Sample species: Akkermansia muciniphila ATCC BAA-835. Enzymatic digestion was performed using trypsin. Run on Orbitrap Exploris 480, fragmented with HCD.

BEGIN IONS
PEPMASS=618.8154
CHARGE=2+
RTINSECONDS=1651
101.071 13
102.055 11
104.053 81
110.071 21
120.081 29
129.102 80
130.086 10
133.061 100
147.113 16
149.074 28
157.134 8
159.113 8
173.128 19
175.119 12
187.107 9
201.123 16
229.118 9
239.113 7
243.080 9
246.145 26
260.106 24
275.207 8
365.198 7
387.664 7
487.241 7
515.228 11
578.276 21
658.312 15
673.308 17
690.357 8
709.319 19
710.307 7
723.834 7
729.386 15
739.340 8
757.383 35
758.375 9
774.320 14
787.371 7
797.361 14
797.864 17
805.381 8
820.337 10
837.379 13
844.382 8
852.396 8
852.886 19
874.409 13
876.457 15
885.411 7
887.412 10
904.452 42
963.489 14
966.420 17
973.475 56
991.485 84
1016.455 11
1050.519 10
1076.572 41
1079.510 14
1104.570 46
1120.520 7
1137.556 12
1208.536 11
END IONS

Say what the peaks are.
- y1 +N, 133.061
- y2 +L, 246.145
- y9, 1050.519
- y10 +S, 1137.556
- b2 +VS, 187.107
- b6, 658.312
- b7 +V, 757.383
- b8 +F, 904.452
- b9 +S, 991.485
- b10 +L, 1104.570
- y2-NH3, 229.118
- y10-NH3, 1120.520
- b9-H2O, 973.475
- b9-H2O^2, 487.241
- a2, 159.113
- a7, 729.386
- a8, 876.457
- a9, 963.489
- a10, 1076.572
- int(SL-CO), 173.128
- int(SL), 201.123
- imm E, 102.055
- imm F, 120.081

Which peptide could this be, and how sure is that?
1. VSDAREVFSLN | 0.99

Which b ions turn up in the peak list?
b2, b6, b7, b8, b9 and b10.

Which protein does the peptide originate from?
3-isopropylmalate dehydratase large subunit (leuC, B2UPW8), residues 460 to 470.

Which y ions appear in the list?
y1, y2, y9 and y10.